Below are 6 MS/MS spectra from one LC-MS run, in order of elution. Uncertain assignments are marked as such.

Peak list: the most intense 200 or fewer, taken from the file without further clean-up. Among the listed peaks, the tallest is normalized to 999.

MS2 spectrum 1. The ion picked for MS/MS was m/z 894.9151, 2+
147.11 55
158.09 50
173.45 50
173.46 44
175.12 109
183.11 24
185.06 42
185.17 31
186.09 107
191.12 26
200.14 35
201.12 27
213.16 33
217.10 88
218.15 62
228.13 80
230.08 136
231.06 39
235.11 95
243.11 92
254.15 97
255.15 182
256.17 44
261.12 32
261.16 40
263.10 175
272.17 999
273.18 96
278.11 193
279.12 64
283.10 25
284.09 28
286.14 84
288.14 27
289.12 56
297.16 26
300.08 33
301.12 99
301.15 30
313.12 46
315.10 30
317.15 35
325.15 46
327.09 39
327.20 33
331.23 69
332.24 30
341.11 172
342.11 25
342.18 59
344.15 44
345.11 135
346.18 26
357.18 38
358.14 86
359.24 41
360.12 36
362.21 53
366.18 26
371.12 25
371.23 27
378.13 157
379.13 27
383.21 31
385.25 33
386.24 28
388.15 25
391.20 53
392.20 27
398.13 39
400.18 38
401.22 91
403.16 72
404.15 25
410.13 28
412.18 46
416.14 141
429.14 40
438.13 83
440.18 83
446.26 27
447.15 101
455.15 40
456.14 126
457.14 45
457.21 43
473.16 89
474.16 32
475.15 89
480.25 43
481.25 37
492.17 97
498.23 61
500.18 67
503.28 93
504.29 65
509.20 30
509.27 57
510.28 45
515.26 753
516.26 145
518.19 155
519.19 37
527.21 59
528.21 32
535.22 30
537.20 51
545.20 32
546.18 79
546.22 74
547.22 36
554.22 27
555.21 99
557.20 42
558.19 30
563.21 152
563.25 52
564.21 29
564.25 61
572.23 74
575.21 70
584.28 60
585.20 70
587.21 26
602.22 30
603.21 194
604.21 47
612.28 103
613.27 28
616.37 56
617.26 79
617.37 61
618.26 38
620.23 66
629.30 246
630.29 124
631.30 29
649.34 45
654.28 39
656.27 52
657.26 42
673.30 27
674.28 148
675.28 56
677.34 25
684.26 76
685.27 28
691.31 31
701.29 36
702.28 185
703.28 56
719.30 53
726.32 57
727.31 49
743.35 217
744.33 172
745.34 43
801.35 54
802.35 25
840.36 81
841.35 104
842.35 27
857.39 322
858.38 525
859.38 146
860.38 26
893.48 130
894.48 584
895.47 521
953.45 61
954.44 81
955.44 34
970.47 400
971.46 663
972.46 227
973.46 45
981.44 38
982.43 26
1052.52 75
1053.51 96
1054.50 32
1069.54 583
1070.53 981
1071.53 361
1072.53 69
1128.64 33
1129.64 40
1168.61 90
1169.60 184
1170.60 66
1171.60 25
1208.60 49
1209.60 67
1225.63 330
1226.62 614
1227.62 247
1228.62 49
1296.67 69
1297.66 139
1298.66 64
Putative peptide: FDDNAGVVIN(deam)NNNEPR (prob. 0.45) or FDDNAGVVINNN(deam)NEPR (prob. 0.25) or FDDNAGVVINN(deam)NNEPR (prob. 0.20)
Assigned peaks for the leading candidate:
  158.09 y1-NH3
  175.12 y1
  185.17 VI-CO internal
  186.09 NA internal
  213.16 VI internal
  228.13 AGV internal
  230.08 DN internal
  231.06 DD internal
  235.11 a2
  243.11 NAG internal
  255.15 y2-NH3
  256.17 GVV internal
  263.10 b2
  272.17 y2
  273.18 y2 isotope
  301.12 DNA internal
  327.20 AGVV internal
  342.18 NAGV internal
  345.11 DDN internal
  358.14 NNE internal
  360.12 b3-H2O
  378.13 b3
  379.13 b3 isotope
  383.21 y3-H2O
  401.22 y3
  416.14 DDNA internal
  457.21 IN(deam)NN internal
  475.15 b4-NH3
  492.17 b4
  498.23 y4-NH3
  515.26 y4
  516.26 y4 isotope
  535.22 a5
  545.20 b5-H2O
  546.18 b5-NH3
  563.21 b5
  564.21 b5 isotope
  602.22 b6-H2O
  603.21 b6-NH3
  604.21 b6-NH3 isotope
  612.28 y5-NH3
  620.23 b6
  629.30 y5
  691.31 a7
  701.29 b7-H2O
  702.28 b7-NH3
  703.28 b7-NH3 isotope
  719.30 b7
  726.32 y6-NH3
  743.35 y6
  801.35 b8-NH3
  802.35 b8-NH3 isotope
  840.36 y7-H2O
  841.35 y7-NH3
  842.35 y7-NH3 isotope
  858.38 y7
  859.38 y7 isotope
  860.38 y7 2nd isotope
  953.45 y8-H2O
  954.44 y8-NH3
  955.44 y8-NH3 isotope
  971.46 y8
  972.46 y8 isotope
  973.46 y8 2nd isotope
  1052.52 y9-H2O
  1053.51 y9-NH3
  1054.50 y9-NH3 isotope
  1070.53 y9
  1071.53 y9 isotope
  1072.53 y9 2nd isotope
  1169.60 y10
  1170.60 y10 isotope
  1171.60 y10 2nd isotope
  1208.60 y11-H2O
  1209.60 y11-NH3
  1226.62 y11
  1227.62 y11 isotope
  1228.62 y11 2nd isotope
  1297.66 y12
  1298.66 y12 isotope

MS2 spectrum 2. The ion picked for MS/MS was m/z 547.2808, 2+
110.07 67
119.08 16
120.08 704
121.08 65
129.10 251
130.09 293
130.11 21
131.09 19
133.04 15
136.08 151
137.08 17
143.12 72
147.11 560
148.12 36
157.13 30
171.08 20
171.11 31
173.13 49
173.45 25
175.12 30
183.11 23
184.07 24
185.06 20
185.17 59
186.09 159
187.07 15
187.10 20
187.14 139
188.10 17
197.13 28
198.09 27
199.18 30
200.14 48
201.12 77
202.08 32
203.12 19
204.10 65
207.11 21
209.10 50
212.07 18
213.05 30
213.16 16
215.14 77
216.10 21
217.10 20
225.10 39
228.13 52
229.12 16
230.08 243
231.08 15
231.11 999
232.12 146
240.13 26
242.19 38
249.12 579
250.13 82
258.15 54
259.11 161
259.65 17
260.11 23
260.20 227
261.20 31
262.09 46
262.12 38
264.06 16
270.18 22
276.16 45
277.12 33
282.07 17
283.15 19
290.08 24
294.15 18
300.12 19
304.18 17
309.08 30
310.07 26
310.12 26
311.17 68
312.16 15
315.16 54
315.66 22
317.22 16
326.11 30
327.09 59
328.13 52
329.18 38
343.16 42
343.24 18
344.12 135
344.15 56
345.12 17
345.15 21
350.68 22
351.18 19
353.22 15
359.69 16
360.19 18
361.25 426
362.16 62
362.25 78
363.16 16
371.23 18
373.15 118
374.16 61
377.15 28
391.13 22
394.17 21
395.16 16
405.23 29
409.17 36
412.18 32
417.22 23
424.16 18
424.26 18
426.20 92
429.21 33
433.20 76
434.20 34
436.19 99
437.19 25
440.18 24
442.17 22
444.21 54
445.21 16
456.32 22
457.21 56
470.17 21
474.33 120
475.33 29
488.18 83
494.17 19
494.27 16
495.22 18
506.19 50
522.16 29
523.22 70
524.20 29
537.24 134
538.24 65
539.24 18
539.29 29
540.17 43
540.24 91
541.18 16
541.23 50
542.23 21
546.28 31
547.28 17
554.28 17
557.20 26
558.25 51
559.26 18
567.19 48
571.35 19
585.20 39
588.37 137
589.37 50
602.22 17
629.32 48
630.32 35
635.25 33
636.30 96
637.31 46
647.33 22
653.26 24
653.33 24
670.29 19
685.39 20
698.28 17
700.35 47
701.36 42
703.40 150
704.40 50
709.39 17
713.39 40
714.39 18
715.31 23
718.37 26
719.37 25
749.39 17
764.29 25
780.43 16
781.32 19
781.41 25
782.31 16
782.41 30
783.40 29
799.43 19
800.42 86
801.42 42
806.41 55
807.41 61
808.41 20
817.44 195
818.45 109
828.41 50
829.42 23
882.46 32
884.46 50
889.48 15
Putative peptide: EFNN(deam)NITIK (prob. 0.99)
Precursor error: +1.7 ppm
Assigned peaks:
  120.08 F immonium
  121.08 F immonium isotope
  129.10 y1-H2O
  130.09 y1-NH3
  130.11 y1-H2O isotope
  131.09 y1-NH3 isotope
  147.11 y1
  148.12 y1 isotope
  187.14 IT-CO internal
  197.13 IT-H2O internal
  200.14 NI-CO internal
  202.08 NN(deam)-CO internal
  215.14 IT internal
  228.13 NI internal
  230.08 NN(deam) internal
  231.08 NN(deam) internal isotope
  242.19 y2-H2O
  249.12 a2
  250.13 a2 isotope
  259.11 b2-H2O
  260.11 b2-H2O isotope
  260.20 y2
  261.20 y2 isotope
  262.12 FN internal
  277.12 b2
  311.17 NIT-H2O internal
  329.18 NIT internal
  343.16 N(deam)NI internal
  343.24 y3-H2O
  344.12 NN(deam)N internal
  345.12 NN(deam)N internal isotope
  361.25 y3
  362.25 y3 isotope
  373.15 b3-H2O
  374.16 b3-H2O isotope
  377.15 FNN(deam) internal
  444.21 N(deam)NIT internal
  445.21 N(deam)NIT internal isotope
  456.32 y4-H2O
  457.21 NN(deam)NI internal
  474.33 y4
  475.33 y4 isotope
  488.18 b4-H2O
  506.19 b4
  547.28 precursor++
  571.35 y5-NH3
  588.37 y5
  589.37 y5 isotope
  602.22 b5-H2O
  685.39 y6-H2O
  703.40 y6
  704.40 y6 isotope
  715.31 b6-H2O
  799.43 y7-H2O
  800.42 y7-NH3
  801.42 y7-NH3 isotope
  817.44 y7
  818.45 y7 isotope

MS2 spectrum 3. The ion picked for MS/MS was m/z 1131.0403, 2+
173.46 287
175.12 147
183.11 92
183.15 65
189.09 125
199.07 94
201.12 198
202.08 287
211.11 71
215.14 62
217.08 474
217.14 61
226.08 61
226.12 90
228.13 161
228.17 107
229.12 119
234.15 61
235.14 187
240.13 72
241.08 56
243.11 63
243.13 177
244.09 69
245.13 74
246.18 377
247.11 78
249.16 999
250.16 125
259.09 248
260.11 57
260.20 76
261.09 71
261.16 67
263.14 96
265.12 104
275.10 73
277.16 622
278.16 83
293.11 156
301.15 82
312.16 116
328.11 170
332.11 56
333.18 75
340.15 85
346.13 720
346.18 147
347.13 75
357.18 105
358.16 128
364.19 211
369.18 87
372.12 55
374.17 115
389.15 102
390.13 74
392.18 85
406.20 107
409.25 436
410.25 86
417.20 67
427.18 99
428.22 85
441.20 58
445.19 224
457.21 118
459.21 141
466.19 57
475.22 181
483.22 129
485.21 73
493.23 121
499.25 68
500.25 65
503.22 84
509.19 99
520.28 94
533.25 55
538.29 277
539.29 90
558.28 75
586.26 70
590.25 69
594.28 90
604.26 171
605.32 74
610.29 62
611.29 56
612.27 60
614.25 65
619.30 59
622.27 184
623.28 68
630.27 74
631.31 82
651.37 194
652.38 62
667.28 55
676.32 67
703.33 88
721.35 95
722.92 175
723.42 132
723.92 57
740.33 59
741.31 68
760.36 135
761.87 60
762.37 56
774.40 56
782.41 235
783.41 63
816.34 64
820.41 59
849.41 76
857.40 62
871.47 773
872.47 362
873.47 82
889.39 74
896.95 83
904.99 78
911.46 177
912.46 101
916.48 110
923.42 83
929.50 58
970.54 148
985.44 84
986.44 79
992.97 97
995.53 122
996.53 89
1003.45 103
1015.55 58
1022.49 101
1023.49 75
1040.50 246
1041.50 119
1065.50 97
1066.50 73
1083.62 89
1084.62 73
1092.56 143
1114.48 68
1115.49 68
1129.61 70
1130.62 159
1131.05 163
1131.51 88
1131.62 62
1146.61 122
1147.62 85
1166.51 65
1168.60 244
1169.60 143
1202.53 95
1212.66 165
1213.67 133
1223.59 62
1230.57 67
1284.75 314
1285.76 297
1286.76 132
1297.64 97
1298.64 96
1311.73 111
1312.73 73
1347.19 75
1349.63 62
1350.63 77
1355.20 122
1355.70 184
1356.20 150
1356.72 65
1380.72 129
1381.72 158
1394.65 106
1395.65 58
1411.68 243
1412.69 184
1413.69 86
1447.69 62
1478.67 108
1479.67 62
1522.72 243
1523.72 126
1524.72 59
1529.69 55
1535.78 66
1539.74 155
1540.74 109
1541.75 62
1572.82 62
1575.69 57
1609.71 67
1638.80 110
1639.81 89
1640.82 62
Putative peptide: YLSEEVQNEKEEMLEYVK as its M+1 isotope (prob. 0.99)
Assigned peaks:
  228.17 y2-H2O
  246.18 y2
  249.16 a2
  250.16 a2 isotope
  277.16 b2
  278.16 b2 isotope
  328.11 SEE-H2O internal
  340.15 EEV-H2O internal
  346.13 SEE internal
  346.18 b3-H2O
  347.13 SEE internal isotope
  357.18 EVQ internal
  358.16 EEV internal
  364.19 b3
  372.12 EEM-H2O internal
  374.17 EML internal
  390.13 EEM internal
  392.18 EYV internal
  406.20 LEY internal
  409.25 y3
  410.25 y3 isotope
  445.19 SEEV internal
  459.21 LSEE internal
  475.22 b4-H2O
  493.23 b4
  503.22 EEML internal
  520.28 y4-H2O
  538.29 y4
  539.29 y4 isotope
  594.28 a5
  604.26 b5-H2O
  622.27 b5
  623.28 b5 isotope
  651.37 y5
  652.38 y5 isotope
  703.33 b6-H2O
  721.35 b6
  761.87 y12-NH3++
  762.37 y12-NH3++ isotope
  782.41 y6
  783.41 y6 isotope
  849.41 b7
  911.46 y7
  912.46 y7 isotope
  1022.49 y8-H2O
  1023.49 y8-H2O isotope
  1040.50 y8
  1041.50 y8 isotope
  1168.60 y9
  1169.60 y9 isotope
  1297.64 y10
  1298.64 y10 isotope
  1349.63 b11
  1350.63 b11 isotope
  1394.65 y11-NH3
  1395.65 y11-NH3 isotope
  1411.68 y11
  1412.69 y11 isotope
  1413.69 y11 2nd isotope
  1478.67 b12
  1479.67 b12 isotope
  1522.72 y12-NH3
  1523.72 y12-NH3 isotope
  1524.72 y12-NH3 2nd isotope
  1539.74 y12
  1540.74 y12 isotope
  1541.75 y12 2nd isotope
  1609.71 b13
  1638.80 y13
  1639.81 y13 isotope
  1640.82 y13 2nd isotope

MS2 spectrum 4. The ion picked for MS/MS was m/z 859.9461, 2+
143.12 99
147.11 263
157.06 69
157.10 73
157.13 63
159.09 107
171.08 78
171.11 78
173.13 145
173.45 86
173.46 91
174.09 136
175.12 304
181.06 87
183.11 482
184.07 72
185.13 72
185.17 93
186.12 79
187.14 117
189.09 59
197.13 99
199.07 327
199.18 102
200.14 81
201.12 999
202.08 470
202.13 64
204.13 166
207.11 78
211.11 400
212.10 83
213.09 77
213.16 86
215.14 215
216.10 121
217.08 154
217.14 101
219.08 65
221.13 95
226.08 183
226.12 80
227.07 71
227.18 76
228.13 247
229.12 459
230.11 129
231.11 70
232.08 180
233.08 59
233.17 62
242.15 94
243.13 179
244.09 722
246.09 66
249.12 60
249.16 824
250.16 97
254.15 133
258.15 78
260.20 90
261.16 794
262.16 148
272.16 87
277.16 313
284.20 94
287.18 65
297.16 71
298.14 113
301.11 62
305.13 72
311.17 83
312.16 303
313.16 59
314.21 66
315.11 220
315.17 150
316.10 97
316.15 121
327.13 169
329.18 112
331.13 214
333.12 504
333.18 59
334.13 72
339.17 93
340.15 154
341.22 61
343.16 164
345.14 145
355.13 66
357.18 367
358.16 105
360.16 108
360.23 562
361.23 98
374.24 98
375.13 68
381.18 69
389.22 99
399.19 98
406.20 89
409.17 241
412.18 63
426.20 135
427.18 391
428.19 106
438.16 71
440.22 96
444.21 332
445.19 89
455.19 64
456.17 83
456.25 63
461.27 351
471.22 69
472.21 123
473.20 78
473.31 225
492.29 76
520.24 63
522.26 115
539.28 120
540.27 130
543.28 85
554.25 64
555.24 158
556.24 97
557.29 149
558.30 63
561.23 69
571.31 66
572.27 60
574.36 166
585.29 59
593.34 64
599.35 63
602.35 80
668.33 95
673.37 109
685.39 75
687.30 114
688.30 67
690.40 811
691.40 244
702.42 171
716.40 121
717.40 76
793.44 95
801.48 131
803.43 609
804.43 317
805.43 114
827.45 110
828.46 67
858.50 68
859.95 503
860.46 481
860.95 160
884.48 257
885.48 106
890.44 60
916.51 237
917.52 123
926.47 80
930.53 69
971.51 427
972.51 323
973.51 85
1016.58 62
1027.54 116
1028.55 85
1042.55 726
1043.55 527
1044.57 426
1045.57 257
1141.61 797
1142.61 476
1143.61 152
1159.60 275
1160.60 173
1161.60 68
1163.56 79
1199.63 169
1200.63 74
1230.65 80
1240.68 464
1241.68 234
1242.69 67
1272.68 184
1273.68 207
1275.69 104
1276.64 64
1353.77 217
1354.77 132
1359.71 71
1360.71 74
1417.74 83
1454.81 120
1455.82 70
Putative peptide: NSMIDINEVQISNLK as its M+1 isotope (prob. 0.90)
Assigned peaks:
  147.11 y1
  174.09 a2
  184.07 b2-H2O
  202.08 b2
  260.20 y2
  305.13 a3
  315.11 b3-H2O
  316.10 b3-NH3
  333.12 b3
  334.13 b3 isotope
  374.24 y3
  461.27 y4
  561.23 b5
  574.36 y5
  685.39 y6-NH3
  702.42 y6
  801.48 y7
  930.53 y8
  1027.54 y9-NH3
  1028.55 y9-NH3 isotope
  1044.57 y9
  1045.57 y9 isotope
  1272.68 y11
  1273.68 y11 isotope

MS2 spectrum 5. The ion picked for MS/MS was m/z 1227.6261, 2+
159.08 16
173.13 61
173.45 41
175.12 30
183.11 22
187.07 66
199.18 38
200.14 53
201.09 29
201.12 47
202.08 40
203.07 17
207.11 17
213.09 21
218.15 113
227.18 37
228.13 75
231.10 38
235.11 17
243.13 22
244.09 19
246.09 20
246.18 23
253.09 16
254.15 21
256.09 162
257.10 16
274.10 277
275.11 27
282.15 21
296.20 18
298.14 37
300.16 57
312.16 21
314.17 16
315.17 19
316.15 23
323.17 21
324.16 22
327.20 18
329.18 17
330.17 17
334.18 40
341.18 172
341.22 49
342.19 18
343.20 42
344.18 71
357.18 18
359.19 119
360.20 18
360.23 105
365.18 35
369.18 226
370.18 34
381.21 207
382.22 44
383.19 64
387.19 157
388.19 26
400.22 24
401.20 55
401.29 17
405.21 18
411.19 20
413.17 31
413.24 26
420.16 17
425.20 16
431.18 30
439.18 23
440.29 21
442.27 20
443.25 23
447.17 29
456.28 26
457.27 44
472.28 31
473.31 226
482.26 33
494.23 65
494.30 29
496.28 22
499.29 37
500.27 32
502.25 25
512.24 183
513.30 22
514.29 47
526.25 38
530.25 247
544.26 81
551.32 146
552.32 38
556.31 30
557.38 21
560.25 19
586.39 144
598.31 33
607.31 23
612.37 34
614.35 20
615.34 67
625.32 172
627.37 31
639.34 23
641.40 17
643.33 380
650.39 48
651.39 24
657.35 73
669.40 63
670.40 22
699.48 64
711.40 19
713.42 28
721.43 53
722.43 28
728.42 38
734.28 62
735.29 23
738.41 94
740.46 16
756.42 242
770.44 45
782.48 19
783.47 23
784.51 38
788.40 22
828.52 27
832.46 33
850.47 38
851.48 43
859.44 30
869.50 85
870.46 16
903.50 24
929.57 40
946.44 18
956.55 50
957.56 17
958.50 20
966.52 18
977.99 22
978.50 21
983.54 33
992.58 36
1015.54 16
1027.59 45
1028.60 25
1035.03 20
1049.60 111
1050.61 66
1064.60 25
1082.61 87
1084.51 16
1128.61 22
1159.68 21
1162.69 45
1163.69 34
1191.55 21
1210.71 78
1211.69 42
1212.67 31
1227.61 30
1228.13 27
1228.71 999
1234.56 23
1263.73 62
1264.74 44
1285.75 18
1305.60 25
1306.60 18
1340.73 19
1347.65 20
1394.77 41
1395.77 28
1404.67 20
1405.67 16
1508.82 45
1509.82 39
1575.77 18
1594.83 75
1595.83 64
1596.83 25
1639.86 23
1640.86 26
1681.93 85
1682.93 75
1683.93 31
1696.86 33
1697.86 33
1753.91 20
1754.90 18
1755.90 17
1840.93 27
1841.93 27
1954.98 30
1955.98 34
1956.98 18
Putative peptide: ADSIINSNMNMTLGK(me)EAVGIYAK (prob. 0.90)
Precursor error: +3.3 ppm
Assigned peaks:
  159.08 a2
  187.07 b2
  200.14 y2-H2O
  201.12 y2-NH3
  218.15 y2
  228.13 AVG internal
  256.09 b3-H2O
  257.10 b3-H2O isotope
  274.10 b3
  275.11 b3 isotope
  282.15 EAV-H2O internal
  298.14 DSI-H2O internal
  300.16 EAV internal
  315.17 INS internal
  316.15 DSI internal
  329.18 GK(me)E internal
  334.18 GIY internal
  341.22 IIN internal
  343.20 K(me)EA internal
  357.18 EAVG internal
  359.19 a4
  360.20 a4 isotope
  369.18 b4-H2O
  370.18 b4-H2O isotope
  381.21 y3
  382.22 y3 isotope
  387.19 b4
  388.19 b4 isotope
  400.22 GK(me)EA internal
  405.21 GIYA internal
  442.27 LGK(me)E internal
  447.17 NSNM internal
  472.28 a5
  482.26 b5-H2O
  494.30 y4
  500.27 b5
  551.32 y5
  552.32 y5 isotope
  650.39 y6
  651.39 y6 isotope
  721.43 y7
  722.43 y7 isotope
  832.46 y8-H2O
  850.47 y8
  946.44 b9
  977.99 y18++
  978.50 y18++ isotope
  992.58 y9
  1049.60 y10
  1050.61 y10 isotope
  1162.69 y11
  1163.69 y11 isotope
  1263.73 y12
  1264.74 y12 isotope
  1394.77 y13
  1395.77 y13 isotope
  1508.82 y14
  1509.82 y14 isotope
  1639.86 y15
  1640.86 y15 isotope
  1753.91 y16
  1754.90 y16 isotope
  1755.90 y16 2nd isotope
  1840.93 y17
  1841.93 y17 isotope
  1954.98 y18
  1955.98 y18 isotope
  1956.98 y18 2nd isotope

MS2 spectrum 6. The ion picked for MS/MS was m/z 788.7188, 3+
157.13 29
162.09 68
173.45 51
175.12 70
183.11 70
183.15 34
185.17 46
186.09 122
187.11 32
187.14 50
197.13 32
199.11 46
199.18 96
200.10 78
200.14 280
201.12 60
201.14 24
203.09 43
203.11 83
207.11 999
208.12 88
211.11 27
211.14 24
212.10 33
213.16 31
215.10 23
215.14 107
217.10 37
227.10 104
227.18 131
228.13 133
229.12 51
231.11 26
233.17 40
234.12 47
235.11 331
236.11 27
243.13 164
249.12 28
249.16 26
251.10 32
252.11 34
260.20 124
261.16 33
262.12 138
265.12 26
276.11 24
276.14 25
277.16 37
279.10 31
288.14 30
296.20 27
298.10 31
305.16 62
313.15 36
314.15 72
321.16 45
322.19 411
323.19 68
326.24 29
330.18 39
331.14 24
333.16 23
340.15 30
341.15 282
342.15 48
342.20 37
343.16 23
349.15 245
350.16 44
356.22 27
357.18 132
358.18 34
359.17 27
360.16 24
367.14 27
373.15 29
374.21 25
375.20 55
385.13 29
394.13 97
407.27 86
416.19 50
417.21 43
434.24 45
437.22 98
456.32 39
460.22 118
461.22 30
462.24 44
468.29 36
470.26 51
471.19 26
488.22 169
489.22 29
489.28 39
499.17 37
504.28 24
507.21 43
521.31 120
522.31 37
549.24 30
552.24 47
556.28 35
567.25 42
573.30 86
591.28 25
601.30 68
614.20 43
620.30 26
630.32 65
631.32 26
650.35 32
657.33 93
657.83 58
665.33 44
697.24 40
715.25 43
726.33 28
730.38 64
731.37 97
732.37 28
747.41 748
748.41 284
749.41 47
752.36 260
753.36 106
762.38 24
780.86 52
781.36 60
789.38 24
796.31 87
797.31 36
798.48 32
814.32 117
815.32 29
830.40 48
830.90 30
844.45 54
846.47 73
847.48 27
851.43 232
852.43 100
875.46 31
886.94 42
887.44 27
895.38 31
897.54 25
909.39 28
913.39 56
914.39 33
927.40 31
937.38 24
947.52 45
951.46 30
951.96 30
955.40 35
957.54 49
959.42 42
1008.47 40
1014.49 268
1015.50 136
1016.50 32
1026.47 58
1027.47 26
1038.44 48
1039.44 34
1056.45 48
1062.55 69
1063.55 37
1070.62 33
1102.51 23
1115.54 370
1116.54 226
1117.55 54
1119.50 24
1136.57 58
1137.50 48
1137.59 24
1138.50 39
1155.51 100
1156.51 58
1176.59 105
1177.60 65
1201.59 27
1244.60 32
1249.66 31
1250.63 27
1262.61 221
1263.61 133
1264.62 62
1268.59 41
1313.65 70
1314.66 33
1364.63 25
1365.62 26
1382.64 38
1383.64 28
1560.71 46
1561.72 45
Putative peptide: SFNIELVSC(cam)HNDTVPENFLK as its M+1 isotope (prob. 0.99)
Assigned peaks:
  207.11 a2
  208.12 a2 isotope
  217.10 b2-H2O
  235.11 b2
  236.11 b2 isotope
  260.20 y2
  261.16 y4++
  321.16 a3
  331.14 b3-H2O
  341.15 PEN internal
  342.15 PEN internal isotope
  342.20 ELV internal
  349.15 b3
  350.16 b3 isotope
  356.22 IEL internal
  357.18 NIE internal
  358.18 NIE internal isotope
  367.14 HND internal
  374.21 y6++
  375.20 FNI internal
  385.13 SC(cam)H internal
  407.27 y3
  434.24 a4
  460.22 LVSC(cam) internal
  461.22 LVSC(cam) internal isotope
  462.24 b4
  470.26 NIEL internal
  488.22 PENF internal
  489.22 PENF internal isotope
  499.17 SC(cam)HN internal
  504.28 y4-NH3
  521.31 y4
  522.31 y4 isotope
  591.28 b5
  601.30 PENFL internal
  650.35 y5
  657.33 y11++
  657.83 y11++ isotope
  730.38 y6-NH3
  747.41 y6
  748.41 y6 isotope
  749.41 y6 2nd isotope
  780.86 y13++
  781.36 y13++ isotope
  830.40 y14++
  830.90 y14++ isotope
  846.47 y7
  847.48 y7 isotope
  886.94 y15++
  887.44 y15++ isotope
  947.52 y8
  951.46 y16++
  951.96 y16++ isotope
  1062.55 y9
  1063.55 y9 isotope
  1176.59 y10
  1177.60 y10 isotope
  1313.65 y11
  1314.66 y11 isotope
  1560.71 y13
  1561.72 y13 isotope

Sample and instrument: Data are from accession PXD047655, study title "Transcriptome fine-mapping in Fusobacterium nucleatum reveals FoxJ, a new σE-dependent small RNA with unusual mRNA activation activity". The sample under study is from Fusobacterium nucleatum subsp. nucleatum ATCC 23726. Recorded for this sample: strain: ATCC 23726; material: cells; genome: NZ_CP028109.1. enzyme=trypsin. Instrument used: Orbitrap Fusion. Fragmentation used: HCD.